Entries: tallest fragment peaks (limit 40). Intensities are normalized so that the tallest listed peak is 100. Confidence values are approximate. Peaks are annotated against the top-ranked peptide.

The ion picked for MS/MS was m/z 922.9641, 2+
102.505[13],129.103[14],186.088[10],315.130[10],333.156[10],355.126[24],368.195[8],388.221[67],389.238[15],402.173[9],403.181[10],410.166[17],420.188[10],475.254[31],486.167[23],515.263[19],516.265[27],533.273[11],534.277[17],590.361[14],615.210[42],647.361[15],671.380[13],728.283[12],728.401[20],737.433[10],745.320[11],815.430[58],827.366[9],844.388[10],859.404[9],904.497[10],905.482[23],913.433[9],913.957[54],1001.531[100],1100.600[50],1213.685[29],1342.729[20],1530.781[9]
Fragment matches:
388.22  y4
475.25  y5
671.38  y7
728.40  y8
815.43  y9
1001.53  y11
1100.60  y12
1213.69  y13
1342.73  y14
1530.78  y16
186.09  b2
315.13  b3
745.32  b7
844.39  b8
129.10  y1-H2O
355.13  b4-NH3
486.17  b5-NH3
615.21  b6-NH3
827.37  b8-NH3
913.96  precursor-H2O 2+
Candidates, best first:
* QGEGMELVSVSGPVSPGSK (99%)
Monoisotopic mass: 1843.8986 Da
Explained intensity: 69%
Bonds covered: 11 of 18
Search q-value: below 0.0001
Source protein: Methionine--tRNA ligase (metG, Q72AE2)
Precursor neutral mass: 1843.914 Da

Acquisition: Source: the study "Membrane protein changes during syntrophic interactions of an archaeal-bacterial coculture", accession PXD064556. Organisms in this study: Nitratidesulfovibrio vulgaris str. Hildenborough and Methanococcus maripaludis S2. The sample: material: whole cells; medium: CCMA medium, anaerobic, 37 °C; time: stationary phase. Proteolytic enzyme: trypsin. The fragmentation method was HCD, and the measurements were made on Orbitrap Exploris 480.